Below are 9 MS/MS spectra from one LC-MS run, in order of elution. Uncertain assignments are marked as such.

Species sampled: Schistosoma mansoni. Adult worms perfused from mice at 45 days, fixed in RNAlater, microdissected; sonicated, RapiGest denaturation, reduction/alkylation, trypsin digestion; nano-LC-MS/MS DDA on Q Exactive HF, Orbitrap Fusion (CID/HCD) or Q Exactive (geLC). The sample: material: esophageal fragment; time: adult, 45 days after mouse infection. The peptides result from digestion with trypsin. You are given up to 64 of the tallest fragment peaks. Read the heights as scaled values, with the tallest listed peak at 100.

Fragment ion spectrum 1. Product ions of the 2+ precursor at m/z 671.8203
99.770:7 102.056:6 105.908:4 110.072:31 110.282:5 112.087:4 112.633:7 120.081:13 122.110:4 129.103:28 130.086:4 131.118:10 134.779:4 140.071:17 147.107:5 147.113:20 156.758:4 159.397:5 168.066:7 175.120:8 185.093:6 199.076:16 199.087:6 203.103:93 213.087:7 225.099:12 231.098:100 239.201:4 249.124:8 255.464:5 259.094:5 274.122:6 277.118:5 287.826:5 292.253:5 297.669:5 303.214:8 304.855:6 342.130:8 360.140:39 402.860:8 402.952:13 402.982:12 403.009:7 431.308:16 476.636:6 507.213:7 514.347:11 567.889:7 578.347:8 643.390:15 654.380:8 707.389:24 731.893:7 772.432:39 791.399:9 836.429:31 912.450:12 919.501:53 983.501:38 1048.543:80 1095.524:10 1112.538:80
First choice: TEEFEEM(+15.99)KRK
Estimated confidence: 0.99
Lower-ranked matches: none found
Peak labels: 147.113 (y1+); 303.214 (y2+); 431.308 (y3+); 578.347 (y4+); 707.389 (y5+); 836.429 (y6+); 983.501 (y7+); 1112.538 (y8+); 231.098 (b2+); 360.140 (b3+); 507.213 (b4+); 129.103 (y1-H2O+); 130.086 (y1-NH3+); 514.347 (y4-CH4SO+); 643.390 (y5-CH4SO+); 772.432 (y6-CH4SO+); 919.501 (y7-CH4SO+); 1048.543 (y8-CH4SO+); 1095.524 (y8-NH3+); 213.087 (b2-H2O+); 342.130 (b3-H2O+); 203.103 (a2+); 249.124 (internal EF-CO); 259.094 (internal EE); 277.118 (internal EF); 102.056 (immonium E); 112.087 (immonium R-NH3); 120.081 (immonium F)

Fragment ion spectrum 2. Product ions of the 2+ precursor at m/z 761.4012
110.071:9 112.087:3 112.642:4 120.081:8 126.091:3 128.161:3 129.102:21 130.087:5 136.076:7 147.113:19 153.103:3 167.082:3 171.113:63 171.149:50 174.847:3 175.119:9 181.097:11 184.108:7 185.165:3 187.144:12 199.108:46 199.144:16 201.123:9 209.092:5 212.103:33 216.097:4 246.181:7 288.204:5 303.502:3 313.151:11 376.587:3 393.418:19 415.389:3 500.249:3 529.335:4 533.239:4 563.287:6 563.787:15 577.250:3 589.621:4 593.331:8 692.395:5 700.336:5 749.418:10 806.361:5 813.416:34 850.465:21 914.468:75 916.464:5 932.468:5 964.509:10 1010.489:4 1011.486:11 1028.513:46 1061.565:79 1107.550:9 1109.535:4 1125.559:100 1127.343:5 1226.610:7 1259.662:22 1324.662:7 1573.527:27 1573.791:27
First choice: VVPTPNTGYSM(+15.99)IVK
Estimated confidence: 0.99
Lower-ranked matches: none found
Peak labels: 147.113 (y1+); 246.181 (y2+); 593.331 (y5+); 813.416 (y7+); 914.468 (y8+); 1028.513 (y9+); 1125.559 (y10+); 563.287 (y10++); 1226.610 (y11+); 199.144 (b2+); 129.102 (y1-H2O+); 130.087 (y1-NH3+); 529.335 (y5-CH4SO+); 692.395 (y6-CH4SO+); 749.418 (y7-CH4SO+); 850.465 (y8-CH4SO+); 964.509 (y9-CH4SO+); 1010.489 (y9-H2O+); 1011.486 (y9-NH3+); 1061.565 (y10-CH4SO+); 1107.550 (y10-H2O+); 1259.662 (y12-CH4SO+); 171.149 (a2+); 171.113 (internal PT-CO); 181.097 (internal PT-H2O); 184.108 (internal PN-CO); 199.108 (internal PT); 212.103 (internal PN); 216.097 (internal NT); 313.151 (internal TPN); 533.239 (internal PNTGY); 136.076 (immonium Y)

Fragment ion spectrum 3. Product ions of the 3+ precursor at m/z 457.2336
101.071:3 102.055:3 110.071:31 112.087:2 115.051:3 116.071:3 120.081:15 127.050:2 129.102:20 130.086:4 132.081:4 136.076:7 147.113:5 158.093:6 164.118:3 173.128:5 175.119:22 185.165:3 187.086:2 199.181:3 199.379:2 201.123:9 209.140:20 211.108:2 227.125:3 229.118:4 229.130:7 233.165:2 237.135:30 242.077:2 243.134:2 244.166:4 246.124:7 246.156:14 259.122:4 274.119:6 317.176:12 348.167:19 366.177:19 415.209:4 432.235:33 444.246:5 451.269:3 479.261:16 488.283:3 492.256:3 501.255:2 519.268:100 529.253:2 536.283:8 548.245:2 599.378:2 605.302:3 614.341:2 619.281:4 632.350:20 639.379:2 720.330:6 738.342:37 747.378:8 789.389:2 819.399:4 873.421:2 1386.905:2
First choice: HVEIGSDLSWAR
Estimated confidence: 0.99
Lower-ranked matches: none found
Peak labels: 175.119 (y1+); 246.156 (y2+); 432.235 (y3+); 519.268 (y4+); 632.350 (y5+); 747.378 (y6+); 237.135 (b2+); 366.177 (b3+); 479.261 (b4+); 536.283 (b5+); 738.342 (b7+); 158.093 (y1-NH3+); 229.130 (y2-NH3+); 415.209 (y3-NH3+); 501.255 (y4-H2O+); 614.341 (y5-H2O+); 873.421 (y8-H2O+); 348.167 (b3-H2O+); 605.302 (b6-H2O+); 720.330 (b7-H2O+); 209.140 (a2+); 451.269 (a4+); 173.128 (internal LS-CO); 201.123 (internal LS); 211.108 (internal VE-H2O); 229.118 (internal VE); 243.134 (internal EI); 246.124 (internal SW-CO); 274.119 (internal SW); 102.055 (immonium E); 110.071 (immonium H); 112.087 (immonium R-NH3)

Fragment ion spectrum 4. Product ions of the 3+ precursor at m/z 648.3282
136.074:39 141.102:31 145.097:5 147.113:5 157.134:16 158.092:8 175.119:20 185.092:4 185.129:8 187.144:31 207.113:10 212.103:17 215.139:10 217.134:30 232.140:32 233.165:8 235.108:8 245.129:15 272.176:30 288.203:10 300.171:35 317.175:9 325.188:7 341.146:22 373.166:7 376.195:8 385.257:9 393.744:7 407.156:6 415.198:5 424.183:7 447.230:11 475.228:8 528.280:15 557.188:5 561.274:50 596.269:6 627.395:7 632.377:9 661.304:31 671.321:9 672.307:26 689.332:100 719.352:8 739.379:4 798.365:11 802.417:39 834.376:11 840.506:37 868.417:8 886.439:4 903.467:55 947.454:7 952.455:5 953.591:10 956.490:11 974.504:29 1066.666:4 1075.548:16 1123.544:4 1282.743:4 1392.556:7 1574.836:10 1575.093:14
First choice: IWLDPNETATIQNANSR
Estimated confidence: 0.99
Lower-ranked matches: none found
Peak labels: 175.119 (y1+); 376.195 (y3+); 447.230 (y4+); 561.274 (y5+); 689.332 (y6+); 802.417 (y7+); 903.467 (y8+); 974.504 (y9+); 1075.548 (y10+); 300.171 (b2+); 528.280 (b4+); 739.379 (b6+); 868.417 (b7+); 158.092 (y1-NH3+); 671.321 (y6-H2O+); 672.307 (y6-NH3+); 886.439 (y8-NH3+); 956.490 (y9-H2O+); 1123.544 (b10-H2O+); 272.176 (a2+); 385.257 (a3+); 187.144 (internal TI-CO); 212.103 (internal PN); 215.139 (internal TI); 341.146 (internal PNE); 415.198 (internal WLD)

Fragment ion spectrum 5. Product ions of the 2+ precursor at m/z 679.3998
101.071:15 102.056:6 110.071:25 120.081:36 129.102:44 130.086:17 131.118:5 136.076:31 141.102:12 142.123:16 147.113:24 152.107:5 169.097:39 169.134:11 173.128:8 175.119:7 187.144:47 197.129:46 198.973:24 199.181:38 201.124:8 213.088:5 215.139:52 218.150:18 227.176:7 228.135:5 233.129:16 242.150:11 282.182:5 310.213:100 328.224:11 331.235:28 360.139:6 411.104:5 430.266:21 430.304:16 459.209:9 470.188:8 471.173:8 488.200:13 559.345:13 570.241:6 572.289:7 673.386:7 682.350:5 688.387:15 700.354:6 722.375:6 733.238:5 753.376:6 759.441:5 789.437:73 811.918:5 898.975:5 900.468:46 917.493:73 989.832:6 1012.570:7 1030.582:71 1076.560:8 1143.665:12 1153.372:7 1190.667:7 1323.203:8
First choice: LTLIQTEEVLAK
Estimated confidence: 0.99
Lower-ranked matches: none found
Peak labels: 147.113 (y1+); 218.150 (y2+); 331.235 (y3+); 430.304 (y4+); 559.345 (y5+); 688.387 (y6+); 789.437 (y7+); 917.493 (y8+); 1030.582 (y9+); 1143.665 (y10+); 215.139 (b2+); 328.224 (b3+); 129.102 (y1-H2O+); 130.086 (y1-NH3+); 201.124 (y2-NH3+); 900.468 (y8-NH3+); 1012.570 (y9-H2O+); 197.129 (b2-H2O+); 310.213 (b3-H2O+); 187.144 (a2+); 199.181 (internal LI-CO); 227.176 (internal LI); 242.150 (internal IQ); 360.139 (internal TEE); 459.209 (internal TEEV); 488.200 (internal QTEE); 101.071 (immonium Q); 102.056 (immonium E)

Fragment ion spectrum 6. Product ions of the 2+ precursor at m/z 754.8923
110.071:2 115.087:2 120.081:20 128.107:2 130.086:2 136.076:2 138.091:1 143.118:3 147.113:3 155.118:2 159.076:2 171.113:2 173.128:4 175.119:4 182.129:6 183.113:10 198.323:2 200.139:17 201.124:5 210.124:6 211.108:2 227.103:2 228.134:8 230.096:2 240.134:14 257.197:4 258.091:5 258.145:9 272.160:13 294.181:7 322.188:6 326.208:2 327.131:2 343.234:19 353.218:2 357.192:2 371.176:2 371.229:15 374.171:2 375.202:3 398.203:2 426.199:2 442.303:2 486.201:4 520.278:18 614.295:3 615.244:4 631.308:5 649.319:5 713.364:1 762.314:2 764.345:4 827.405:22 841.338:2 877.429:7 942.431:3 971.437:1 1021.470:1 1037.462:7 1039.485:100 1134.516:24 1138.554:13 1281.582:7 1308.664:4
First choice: VTGLVPDNVYEFR
Estimated confidence: 0.99
Lower-ranked matches: none found
Peak labels: 175.119 (y1+); 322.188 (y2+); 614.295 (y4+); 713.364 (y5+); 827.405 (y6+); 942.431 (y7+); 1039.485 (y8+); 1138.554 (y9+); 1308.664 (y11+); 201.124 (b2+); 258.145 (b3+); 371.229 (b4+); 1021.470 (y8-H2O+); 183.113 (b2-H2O+); 240.134 (b3-H2O+); 353.218 (b4-H2O+); 173.128 (a2+); 343.234 (a4+); 143.118 (internal GL-CO); 159.076 (internal TG); 171.113 (internal GL); 272.160 (internal TGL); 327.131 (internal PDN); 426.199 (internal VPDN); 120.081 (immonium F); 136.076 (immonium Y)
Another precursor seems to contribute: QVFPC(+57.02)LDEPEFK (2+, m/z 754.86): 147.113 (y1+); 228.134 (b2+); 294.181 (y2+); 375.202 (b3+); 520.278 (y4+); 649.319 (y5+); 764.345 (y6+); 877.429 (y7+); 1037.462 (y8+); 1134.516 (y9+); 1281.582 (y10+)

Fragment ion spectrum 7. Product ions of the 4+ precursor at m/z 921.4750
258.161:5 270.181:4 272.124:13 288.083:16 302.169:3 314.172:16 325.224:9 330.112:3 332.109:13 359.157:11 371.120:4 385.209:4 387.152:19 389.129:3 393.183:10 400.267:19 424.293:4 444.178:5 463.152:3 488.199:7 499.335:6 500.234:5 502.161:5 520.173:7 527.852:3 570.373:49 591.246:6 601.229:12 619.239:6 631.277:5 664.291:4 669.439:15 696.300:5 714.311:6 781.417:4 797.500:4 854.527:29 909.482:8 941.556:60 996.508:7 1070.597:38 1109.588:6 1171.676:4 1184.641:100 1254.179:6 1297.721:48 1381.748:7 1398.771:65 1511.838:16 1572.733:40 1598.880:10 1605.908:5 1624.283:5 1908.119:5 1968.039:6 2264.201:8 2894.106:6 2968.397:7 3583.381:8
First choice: MTDDGVLMLEAPVKVDQNQSLTLNESGQVAVRPK
Estimated confidence: 0.99
Lower-ranked matches: none found
Peak labels: 400.267 (y3+); 499.335 (y4+); 570.373 (y5+); 669.439 (y6+); 797.500 (y7+); 854.527 (y8+); 941.556 (y9+); 1070.597 (y10+); 1184.641 (y11+); 1297.721 (y12+); 1398.771 (y13+); 1511.838 (y14+); 1598.880 (y15+); 1254.179 (y23++); 463.152 (b4+); 520.173 (b5+); 619.239 (b6+); 1381.748 (y13-NH3+); 330.112 (b3-H2O+); 502.161 (b5-H2O+); 601.229 (b6-H2O+); 714.311 (b7-H2O+); 591.246 (a6+); 270.181 (internal GVL); 272.124 (internal DGV); 288.083 (internal DDG); 302.169 (internal SLT); 314.172 (internal LEA); 325.224 (internal PVK); 332.109 (internal TDD); 385.209 (internal DGVL); 387.152 (internal DDGV); 389.129 (internal TDDG); 424.293 (internal PVKV)

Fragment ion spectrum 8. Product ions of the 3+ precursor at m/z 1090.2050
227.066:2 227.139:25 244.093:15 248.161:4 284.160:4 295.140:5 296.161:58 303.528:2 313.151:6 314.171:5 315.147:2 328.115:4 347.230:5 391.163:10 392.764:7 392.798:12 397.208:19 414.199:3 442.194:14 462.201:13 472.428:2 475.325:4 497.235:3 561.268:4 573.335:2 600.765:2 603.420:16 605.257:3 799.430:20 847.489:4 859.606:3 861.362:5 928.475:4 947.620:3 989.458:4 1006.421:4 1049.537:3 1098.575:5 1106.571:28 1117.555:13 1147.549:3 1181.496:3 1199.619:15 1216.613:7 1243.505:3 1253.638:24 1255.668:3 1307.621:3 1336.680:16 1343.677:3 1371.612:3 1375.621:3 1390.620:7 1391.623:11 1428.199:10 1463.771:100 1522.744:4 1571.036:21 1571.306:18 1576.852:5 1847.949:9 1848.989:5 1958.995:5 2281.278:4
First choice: (+42.01)-ALSTPSQEYSWQGTNLPLFGSDEDKKVTK
Estimated confidence: 0.90
Lower-ranked matches: none found
Peak labels: 248.161 (y2+); 347.230 (y3+); 475.325 (y4+); 603.420 (y5+); 847.489 (y7+); 1106.571 (y10+); 1253.638 (y11+); 1463.771 (y13+); 1576.852 (y14+); 1848.989 (y17+); 227.139 (b2+); 314.171 (b3+); 296.161 (b3-H2O+); 397.208 (b4-H2O+); 295.140 (internal PSQ-H2O); 313.151 (internal PSQ); 315.147 (internal WQ); 414.199 (internal TPSQ); 442.194 (internal PSQE); 605.257 (internal PSQEY)

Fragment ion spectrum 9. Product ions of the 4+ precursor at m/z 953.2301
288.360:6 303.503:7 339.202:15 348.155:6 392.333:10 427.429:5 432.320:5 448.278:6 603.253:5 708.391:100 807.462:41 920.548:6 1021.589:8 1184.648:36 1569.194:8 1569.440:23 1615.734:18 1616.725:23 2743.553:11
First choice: SMLDVNYGSLSHDPVPLQLGQDC(+57.02)VYTLVPYSLTK
Estimated confidence: 0.60
Lower-ranked matches: none found
Peak labels: 448.278 (y4+); 708.391 (y6+); 807.462 (y7+); 920.548 (y8+); 1021.589 (y9+); 1184.648 (y10+); 1615.734 (b15+); 339.202 (internal PLQ); 348.155 (internal PYS); 1616.725 (b15+ isotope)